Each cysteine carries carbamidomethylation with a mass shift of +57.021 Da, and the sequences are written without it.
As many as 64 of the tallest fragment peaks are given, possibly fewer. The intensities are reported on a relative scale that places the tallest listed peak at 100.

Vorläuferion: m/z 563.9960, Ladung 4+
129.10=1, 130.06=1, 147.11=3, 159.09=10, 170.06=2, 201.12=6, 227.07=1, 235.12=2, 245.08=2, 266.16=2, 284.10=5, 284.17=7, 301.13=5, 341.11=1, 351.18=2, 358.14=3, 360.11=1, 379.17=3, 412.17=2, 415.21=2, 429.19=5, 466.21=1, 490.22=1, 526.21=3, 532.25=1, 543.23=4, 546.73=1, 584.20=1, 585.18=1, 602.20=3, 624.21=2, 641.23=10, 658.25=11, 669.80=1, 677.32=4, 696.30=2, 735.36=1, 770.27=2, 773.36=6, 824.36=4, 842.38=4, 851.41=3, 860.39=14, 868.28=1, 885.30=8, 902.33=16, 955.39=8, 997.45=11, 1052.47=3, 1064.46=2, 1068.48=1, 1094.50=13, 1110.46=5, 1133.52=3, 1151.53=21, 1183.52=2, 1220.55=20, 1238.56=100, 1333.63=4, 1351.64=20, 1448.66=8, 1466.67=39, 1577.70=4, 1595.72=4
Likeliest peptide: WNQNDEDISGPHSTEQMHK (prob. 99%)
PTMs: none | Backbone bonds with an ion: 15 of 18 | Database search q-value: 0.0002 | Protein match: CD2 antigen cytoplasmic tail-binding protein 2 homolog (LOC113496514, A0A7E5VT85) | Position in protein: 277-295 | Neutral mass: 2251.955 Da | Residues whose order the peaks leave open: W1-N2, T14-Q16
Peaks accounted for: 147.11 [y(1)]; 284.17 [y(2)]; 415.21 [y(3)]; 773.36 [y(6)]; 860.39 [y(7)]; 997.45 [y(8)]; 1094.50 [y(9)]; 1151.53 [y(10)]; 1238.56 [y(11)]; 1351.64 [y(12)]; 1466.67 [y(13)]; 1595.72 [y(14)]; 301.13 [b(2)]; 429.19 [b(3)]; 543.23 [b(4)]; 658.25 [b(5)]; 902.33 [b(7)]; 129.10 [y(1)-H2O]; 266.16 [y(2)-H2O]; 842.38 [y(7)-H2O]; 490.22 [y(8)-H2O(2+)]; 1133.52 [y(10)-H2O]; 1220.55 [y(11)-H2O]; 1333.63 [y(12)-H2O]; 1448.66 [y(13)-H2O]; 1577.70 [y(14)-H2O]; 284.10 [b(2)-NH3]; 412.17 [b(3)-NH3]; 526.21 [b(4)-NH3]; 641.23 [b(5)-NH3]; 770.27 [b(6)-NH3]; 885.30 [b(7)-NH3]; 201.12 [int(IS)]; 227.07 [int(DE-H2O)]; 235.12 [int(PH)]; 245.08 [int(DE)]; 358.14 [int(QND)]; 360.11 [int(DED)]; 379.17 [int(SGPH)]; 159.09 [immonium W]

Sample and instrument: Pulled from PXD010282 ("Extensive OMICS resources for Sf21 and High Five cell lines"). Organisms in this study: Spodoptera frugiperda and Trichoplusia ni. Sample conditions: strain: High Five; material: cells; extract: tryptic peptides, high pH reversed-phase prefractionated; method: MaxQuant Andromeda peak list, HCD FTMS. Peptides were produced with trypsin as the protease. Multiply charged fragments may be listed at their singly charged m/z, since the data were charge-deconvoluted.